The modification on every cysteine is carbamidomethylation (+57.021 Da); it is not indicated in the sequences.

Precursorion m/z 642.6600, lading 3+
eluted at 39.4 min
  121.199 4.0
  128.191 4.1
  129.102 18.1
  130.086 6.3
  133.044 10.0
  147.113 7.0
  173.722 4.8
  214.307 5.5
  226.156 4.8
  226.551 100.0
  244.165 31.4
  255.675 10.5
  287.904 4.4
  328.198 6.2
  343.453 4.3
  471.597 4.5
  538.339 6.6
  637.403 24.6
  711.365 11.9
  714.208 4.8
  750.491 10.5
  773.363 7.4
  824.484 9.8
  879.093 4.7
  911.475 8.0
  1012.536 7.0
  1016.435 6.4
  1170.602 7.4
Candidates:
1. KAQPIVICNEDDEGIPK, near certain
PTMs: only the fixed ones; Formula: C82H136N22O29S; Calculated monoisotopic mass: 1924.9564 Da; Precursor error: +0.9 ppm; Share of listed intensity explained: 42%; Observed mass: 1924.958 Da
Peak annotations: y1 (147.113), y2 (244.165), y7 (773.363), y9 (1016.435), b3 (328.198), b5 (538.339), b6 (637.403), b7 (750.491), y1-H2O (129.102), y1-NH3 (130.086), y2-H2O (226.156), immonium C(cam) (133.044)

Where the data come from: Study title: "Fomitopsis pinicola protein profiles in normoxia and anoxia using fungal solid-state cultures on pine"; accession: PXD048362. Organism: Fomitopsis pinicola. The peptides come from proteins digested with trypsin. Instrument of acquisition: Orbitrap Exploris 480.